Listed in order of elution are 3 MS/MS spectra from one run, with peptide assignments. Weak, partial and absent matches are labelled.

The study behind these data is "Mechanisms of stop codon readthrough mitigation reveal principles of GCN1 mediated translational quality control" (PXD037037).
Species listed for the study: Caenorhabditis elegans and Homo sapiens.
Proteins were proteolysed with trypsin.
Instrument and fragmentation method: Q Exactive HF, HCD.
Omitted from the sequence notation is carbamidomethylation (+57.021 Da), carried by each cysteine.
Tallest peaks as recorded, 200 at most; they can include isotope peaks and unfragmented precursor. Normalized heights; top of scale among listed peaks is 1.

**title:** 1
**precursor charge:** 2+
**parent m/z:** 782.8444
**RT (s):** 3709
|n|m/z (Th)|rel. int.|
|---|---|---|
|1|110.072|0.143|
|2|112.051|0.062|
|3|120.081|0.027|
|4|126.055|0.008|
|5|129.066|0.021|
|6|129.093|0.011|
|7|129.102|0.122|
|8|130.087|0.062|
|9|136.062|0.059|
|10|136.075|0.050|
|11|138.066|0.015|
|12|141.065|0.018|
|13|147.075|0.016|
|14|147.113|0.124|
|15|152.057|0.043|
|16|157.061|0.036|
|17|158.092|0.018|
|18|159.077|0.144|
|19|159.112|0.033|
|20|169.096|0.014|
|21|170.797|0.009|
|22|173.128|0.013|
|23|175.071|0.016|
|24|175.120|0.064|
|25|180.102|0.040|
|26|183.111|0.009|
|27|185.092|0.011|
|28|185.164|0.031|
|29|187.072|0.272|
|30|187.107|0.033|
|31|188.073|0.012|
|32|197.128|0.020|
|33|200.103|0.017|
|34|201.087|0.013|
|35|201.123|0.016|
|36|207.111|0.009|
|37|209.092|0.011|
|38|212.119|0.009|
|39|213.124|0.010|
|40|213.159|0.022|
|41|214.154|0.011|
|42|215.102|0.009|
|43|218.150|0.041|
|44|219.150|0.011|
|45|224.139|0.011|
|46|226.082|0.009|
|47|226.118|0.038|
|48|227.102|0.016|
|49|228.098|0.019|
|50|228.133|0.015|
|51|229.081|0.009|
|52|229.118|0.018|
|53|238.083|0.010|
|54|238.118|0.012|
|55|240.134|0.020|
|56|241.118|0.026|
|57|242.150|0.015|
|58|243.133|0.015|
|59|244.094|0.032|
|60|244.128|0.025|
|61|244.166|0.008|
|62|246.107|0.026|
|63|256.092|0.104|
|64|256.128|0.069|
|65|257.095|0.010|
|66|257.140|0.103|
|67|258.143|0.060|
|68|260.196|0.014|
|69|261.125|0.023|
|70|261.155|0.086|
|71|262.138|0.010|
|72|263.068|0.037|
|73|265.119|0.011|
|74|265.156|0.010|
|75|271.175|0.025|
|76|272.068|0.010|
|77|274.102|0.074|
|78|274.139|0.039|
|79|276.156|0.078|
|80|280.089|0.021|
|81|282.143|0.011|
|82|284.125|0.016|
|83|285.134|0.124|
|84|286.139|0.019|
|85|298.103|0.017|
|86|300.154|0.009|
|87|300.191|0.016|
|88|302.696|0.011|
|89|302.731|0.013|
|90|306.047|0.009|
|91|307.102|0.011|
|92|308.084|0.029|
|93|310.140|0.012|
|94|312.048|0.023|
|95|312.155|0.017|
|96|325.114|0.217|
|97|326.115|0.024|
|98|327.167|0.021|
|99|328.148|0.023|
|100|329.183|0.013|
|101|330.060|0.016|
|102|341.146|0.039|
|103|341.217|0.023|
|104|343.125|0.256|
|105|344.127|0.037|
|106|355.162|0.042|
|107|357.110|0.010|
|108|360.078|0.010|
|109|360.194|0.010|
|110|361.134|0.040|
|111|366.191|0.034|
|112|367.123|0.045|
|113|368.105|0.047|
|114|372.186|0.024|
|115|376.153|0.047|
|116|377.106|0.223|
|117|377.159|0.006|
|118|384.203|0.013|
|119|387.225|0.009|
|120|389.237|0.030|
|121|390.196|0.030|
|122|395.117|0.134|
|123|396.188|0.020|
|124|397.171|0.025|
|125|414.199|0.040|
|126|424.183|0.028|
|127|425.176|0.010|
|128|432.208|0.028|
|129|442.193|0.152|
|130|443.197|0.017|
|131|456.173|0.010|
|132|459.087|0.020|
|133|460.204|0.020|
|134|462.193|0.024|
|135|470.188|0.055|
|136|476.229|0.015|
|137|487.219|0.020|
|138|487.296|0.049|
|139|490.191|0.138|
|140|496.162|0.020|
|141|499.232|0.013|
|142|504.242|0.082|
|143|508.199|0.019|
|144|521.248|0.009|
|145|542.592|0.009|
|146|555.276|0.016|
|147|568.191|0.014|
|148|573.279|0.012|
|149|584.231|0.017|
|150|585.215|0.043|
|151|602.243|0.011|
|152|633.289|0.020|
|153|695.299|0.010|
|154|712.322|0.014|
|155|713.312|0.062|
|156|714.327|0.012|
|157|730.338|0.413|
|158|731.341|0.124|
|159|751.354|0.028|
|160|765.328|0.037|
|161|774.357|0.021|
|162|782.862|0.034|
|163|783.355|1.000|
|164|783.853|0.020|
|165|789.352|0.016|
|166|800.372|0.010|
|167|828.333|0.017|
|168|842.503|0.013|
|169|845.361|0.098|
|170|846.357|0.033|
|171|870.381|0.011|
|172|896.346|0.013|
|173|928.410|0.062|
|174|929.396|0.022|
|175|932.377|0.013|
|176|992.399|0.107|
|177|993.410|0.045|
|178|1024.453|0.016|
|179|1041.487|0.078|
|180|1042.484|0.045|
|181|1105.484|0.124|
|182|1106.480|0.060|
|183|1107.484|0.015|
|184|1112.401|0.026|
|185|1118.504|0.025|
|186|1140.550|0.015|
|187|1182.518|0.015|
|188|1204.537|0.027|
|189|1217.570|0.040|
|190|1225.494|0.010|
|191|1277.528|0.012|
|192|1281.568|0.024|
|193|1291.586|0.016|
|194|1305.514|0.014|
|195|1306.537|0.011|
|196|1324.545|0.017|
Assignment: DASSVLM[+15.9949]DPENENK, probability 99%
PTMs: oxidation on M7
Elemental formula: C62H101N17O28S
Matched intensity: 45%
Protein match: Wsv008 (CELE_K03H1.12, Q9XVX7)
Fragment assignments: y1-H2O at 129.102 | y1-NH3 at 130.087 | SS-CO internal at 147.075 | y1 at 147.113 | SS-H2O internal at 157.061 | a2 at 159.077 | SV-CO internal at 159.112 | SV-H2O internal at 169.096 | SS internal at 175.071 | VL-CO internal at 185.164 | b2 at 187.072 | SV internal at 187.107 | b2 13C at 188.073 | PE-H2O internal at 209.092 | VL internal at 213.159 | EN-H2O internal at 226.082 | PE internal at 227.102 | EN internal at 244.094 | y2-NH3 at 244.128 | a3 at 246.107 | b3-H2O at 256.092 | SSV-H2O internal at 256.128 | b3-H2O 13C at 257.095 | LM[+15.9949] internal at 261.125 | y2 at 261.155 | M[+15.9949]D internal at 263.068 | b3 at 274.102 | SSV internal at 274.139 | SVL internal at 300.191 | PEN internal at 341.146 | b4-H2O at 343.125 | b4-H2O 13C at 344.127 | VLM[+15.9949] internal at 360.194 | b4 at 361.134 | y3-H2O at 372.186 | LM[+15.9949]D internal at 376.153 | LM[+15.9949]D internal 13C at 377.159 | SSVL internal at 387.225 | y3 at 390.196 | a5 at 432.208 | b5-H2O at 442.193 | b5-H2O 13C at 443.197 | DPEN internal at 456.173 | b5 at 460.204 | PENE internal at 470.188 | y4-NH3 at 487.219 | y4 at 504.242 | b6-H2O at 555.276 | b6 at 573.279 | PENEN internal at 584.231 | y5 at 633.289 | y6-H2O at 712.322 | y6-NH3 at 713.312 | y6 at 730.338 | y6 13C at 731.341 | y7-NH3 at 828.333 | y7 at 845.361 | y7 13C at 846.357 | y8 at 992.399 | y8 13C at 993.410 | y9-CH4SO at 1041.487 | y9-CH4SO 13C at 1042.484 | y9 at 1105.484 | y9 13C at 1106.480 | y9 13C2 at 1107.484 | y10-CH4SO at 1140.550 | y10 at 1204.537 | y11 at 1291.586

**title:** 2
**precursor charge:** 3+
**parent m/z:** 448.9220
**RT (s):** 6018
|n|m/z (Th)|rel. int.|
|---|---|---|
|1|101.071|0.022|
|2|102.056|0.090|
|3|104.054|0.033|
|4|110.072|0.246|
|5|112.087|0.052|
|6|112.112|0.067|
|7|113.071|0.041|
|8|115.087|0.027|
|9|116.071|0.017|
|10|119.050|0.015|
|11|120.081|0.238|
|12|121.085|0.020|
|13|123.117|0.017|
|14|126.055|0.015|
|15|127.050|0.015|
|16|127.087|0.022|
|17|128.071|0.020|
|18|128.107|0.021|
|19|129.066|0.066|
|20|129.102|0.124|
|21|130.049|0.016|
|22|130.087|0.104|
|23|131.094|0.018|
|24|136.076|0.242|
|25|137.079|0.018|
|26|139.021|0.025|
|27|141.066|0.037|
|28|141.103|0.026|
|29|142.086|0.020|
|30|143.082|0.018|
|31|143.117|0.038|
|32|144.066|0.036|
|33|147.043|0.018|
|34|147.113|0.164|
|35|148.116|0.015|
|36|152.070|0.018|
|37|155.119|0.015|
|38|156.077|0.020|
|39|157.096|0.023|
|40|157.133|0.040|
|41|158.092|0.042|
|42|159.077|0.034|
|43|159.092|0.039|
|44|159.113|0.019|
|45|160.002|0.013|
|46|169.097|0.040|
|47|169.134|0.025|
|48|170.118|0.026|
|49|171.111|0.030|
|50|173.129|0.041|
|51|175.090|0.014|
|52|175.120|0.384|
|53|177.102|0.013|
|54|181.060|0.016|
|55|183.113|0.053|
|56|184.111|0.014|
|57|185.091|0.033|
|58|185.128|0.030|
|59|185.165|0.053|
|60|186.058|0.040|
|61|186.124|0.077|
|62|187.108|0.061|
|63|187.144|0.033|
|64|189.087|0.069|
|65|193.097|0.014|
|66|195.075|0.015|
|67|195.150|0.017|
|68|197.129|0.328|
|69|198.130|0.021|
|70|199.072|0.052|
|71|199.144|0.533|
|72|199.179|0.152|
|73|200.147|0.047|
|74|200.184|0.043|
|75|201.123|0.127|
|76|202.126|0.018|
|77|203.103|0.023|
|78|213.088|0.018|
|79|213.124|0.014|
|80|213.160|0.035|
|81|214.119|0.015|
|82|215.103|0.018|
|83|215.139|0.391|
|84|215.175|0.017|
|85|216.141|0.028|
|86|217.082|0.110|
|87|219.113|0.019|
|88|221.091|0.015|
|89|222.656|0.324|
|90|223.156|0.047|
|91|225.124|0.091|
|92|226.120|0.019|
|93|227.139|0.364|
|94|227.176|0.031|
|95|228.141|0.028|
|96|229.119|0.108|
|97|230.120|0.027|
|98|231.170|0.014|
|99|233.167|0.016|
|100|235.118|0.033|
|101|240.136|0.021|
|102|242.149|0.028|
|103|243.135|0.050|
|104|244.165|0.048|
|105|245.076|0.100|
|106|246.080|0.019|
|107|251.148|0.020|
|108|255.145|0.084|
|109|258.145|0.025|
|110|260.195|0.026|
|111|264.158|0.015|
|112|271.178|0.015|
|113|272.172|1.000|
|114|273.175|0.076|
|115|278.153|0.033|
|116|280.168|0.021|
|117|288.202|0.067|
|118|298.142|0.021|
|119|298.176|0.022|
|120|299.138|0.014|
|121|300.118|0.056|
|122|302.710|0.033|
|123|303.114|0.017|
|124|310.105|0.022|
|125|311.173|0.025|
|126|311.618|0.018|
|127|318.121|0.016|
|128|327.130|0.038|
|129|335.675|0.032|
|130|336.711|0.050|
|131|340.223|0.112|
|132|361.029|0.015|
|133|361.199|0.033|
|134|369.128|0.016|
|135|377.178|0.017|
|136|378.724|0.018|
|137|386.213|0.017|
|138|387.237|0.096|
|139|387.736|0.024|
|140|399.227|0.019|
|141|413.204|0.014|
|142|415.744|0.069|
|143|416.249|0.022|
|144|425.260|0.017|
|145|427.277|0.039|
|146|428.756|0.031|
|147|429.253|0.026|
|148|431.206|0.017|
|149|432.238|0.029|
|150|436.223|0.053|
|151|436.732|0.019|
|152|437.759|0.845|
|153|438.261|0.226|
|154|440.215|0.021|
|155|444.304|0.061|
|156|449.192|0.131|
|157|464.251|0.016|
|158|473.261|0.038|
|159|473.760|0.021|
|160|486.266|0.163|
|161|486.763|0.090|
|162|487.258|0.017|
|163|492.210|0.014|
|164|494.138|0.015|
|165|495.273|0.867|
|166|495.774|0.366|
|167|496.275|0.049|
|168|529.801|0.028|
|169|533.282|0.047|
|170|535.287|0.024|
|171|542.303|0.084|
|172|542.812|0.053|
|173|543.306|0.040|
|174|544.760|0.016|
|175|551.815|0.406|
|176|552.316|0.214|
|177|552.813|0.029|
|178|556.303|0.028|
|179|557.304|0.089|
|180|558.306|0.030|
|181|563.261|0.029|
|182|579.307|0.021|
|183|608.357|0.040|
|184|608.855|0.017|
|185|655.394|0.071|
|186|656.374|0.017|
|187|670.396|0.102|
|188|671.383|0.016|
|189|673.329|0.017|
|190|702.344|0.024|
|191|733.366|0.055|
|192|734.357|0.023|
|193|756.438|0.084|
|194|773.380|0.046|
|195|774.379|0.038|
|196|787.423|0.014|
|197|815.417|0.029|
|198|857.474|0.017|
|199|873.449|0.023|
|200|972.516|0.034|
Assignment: ELIDTTLDRIR, probability 60%; else EIIDTTLDRIR, probability 40%
Fragment assignments (best match): a1 at 102.056 | immonium R-NH3 at 112.087 | y1-NH3 at 158.092 | y1 at 175.120 | a2 at 215.139 | a2 13C at 216.141 | y3++ at 222.656 | y3++ 13C at 223.156 | b2-H2O at 225.124 | b2 at 243.135 | y2-NH3 at 271.178 | y4++ at 280.168 | y2 at 288.202 | y5++ at 336.711 | y6-NH3++ at 378.724 | y6++ at 387.237 | y6++ 13C at 387.736 | y3-NH3 at 427.277 | y7-H2O++ at 428.756 | y7++ at 437.759 | y7++ 13C at 438.261 | y3 at 444.304 | y8-H2O++ at 486.266 | y8-H2O++ 13C at 486.763 | y8++ at 495.273 | y8++ 13C at 495.774 | y8++ 13C2 at 496.275 | y4-NH3 at 542.303 | y9-H2O++ at 542.812 | y4-NH3 13C at 543.306 | y9++ at 551.815 | y9++ 13C at 552.316 | y9++ 13C2 at 552.813 | y10++ at 608.357 | y10++ 13C at 608.855 | y5-NH3 at 655.394 | y6-NH3 at 756.438 | y8-NH3 at 972.516

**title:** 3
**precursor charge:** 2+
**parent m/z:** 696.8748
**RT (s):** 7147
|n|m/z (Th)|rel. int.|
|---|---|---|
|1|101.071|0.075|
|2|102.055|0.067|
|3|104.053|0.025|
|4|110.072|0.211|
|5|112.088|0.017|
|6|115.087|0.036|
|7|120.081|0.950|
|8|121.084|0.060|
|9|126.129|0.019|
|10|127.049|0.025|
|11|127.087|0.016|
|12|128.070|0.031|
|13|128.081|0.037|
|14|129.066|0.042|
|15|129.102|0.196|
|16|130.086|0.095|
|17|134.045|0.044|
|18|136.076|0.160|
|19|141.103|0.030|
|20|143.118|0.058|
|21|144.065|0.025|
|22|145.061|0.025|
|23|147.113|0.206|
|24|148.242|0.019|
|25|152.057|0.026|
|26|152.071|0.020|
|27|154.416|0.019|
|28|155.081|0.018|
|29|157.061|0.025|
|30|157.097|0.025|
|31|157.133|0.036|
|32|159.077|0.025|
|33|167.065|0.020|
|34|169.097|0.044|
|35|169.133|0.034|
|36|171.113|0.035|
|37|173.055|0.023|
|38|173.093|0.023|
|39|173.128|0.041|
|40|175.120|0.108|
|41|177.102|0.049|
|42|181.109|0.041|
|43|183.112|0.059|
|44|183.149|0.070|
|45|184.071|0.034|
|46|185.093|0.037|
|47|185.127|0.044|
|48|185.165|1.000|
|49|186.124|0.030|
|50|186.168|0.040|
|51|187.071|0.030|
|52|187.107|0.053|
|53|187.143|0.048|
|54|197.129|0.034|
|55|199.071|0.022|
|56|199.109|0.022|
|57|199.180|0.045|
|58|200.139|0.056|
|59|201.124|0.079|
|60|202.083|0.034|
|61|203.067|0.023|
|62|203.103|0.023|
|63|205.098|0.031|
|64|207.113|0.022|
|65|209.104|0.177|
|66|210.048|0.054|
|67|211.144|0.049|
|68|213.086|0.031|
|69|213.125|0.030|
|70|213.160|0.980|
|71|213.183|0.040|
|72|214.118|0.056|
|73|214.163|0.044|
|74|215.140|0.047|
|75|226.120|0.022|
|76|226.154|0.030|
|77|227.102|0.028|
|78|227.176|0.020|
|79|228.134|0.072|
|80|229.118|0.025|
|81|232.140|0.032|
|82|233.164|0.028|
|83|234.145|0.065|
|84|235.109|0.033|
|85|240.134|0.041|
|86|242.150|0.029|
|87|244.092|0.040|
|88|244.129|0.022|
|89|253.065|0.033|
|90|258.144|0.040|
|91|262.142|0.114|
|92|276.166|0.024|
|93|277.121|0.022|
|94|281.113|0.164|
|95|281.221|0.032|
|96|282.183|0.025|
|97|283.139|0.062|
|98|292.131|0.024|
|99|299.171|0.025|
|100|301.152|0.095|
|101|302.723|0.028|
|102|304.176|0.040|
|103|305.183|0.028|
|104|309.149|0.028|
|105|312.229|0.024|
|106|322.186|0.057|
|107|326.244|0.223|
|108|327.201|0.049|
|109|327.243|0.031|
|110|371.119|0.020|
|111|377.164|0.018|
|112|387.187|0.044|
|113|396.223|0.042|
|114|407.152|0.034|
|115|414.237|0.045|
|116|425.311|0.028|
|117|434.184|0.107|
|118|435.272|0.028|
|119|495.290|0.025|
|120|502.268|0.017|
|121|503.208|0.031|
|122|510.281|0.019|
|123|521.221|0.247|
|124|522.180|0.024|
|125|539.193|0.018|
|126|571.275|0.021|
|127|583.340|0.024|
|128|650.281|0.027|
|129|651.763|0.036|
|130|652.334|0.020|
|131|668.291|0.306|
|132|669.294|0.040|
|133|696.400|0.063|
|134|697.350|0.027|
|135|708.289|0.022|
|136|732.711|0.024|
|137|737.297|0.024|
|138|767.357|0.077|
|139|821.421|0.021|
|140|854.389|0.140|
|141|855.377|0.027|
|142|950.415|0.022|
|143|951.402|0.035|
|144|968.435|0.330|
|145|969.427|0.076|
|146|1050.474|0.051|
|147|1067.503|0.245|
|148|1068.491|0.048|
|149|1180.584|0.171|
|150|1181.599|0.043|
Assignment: LVIVNSVFSGDDK, probability 99%
PTMs: none
Elemental formula: C62H101N15O21
Matched intensity: 60%
Fragment assignments: immonium F at 120.081 | immonium F 13C at 121.084 | SG-H2O internal at 127.049 | y1-H2O at 129.102 | y1-NH3 at 130.086 | SG internal at 145.061 | y1 at 147.113 | SV-H2O internal at 169.097 | GD internal at 173.055 | NS-H2O internal at 184.071 | a2 at 185.165 | VN-CO internal at 186.124 | a2 13C at 186.168 | SV internal at 187.107 | NS internal at 202.083 | FS-CO internal at 207.113 | b2 at 213.160 | VN internal at 214.118 | b2 13C at 214.163 | FS internal at 235.109 | y2-H2O at 244.129 | y2 at 262.142 | VNS-H2O internal at 283.139 | FSG internal at 292.131 | VNS internal at 301.152 | VIV internal at 312.229 | b3 at 326.244 | IVN internal at 327.201 | y3 at 377.164 | IVNS internal at 414.237 | b4 at 425.311 | y4 at 434.184 | y5-H2O at 503.208 | y5 at 521.221 | y6-H2O at 650.281 | y6 at 668.291 | y6 13C at 669.294 | y7 at 767.357 | y8 at 854.389 | y9-H2O at 950.415 | y9-NH3 at 951.402 | y9 at 968.435 | y10-NH3 at 1050.474 | y10 at 1067.503 | y11 at 1180.584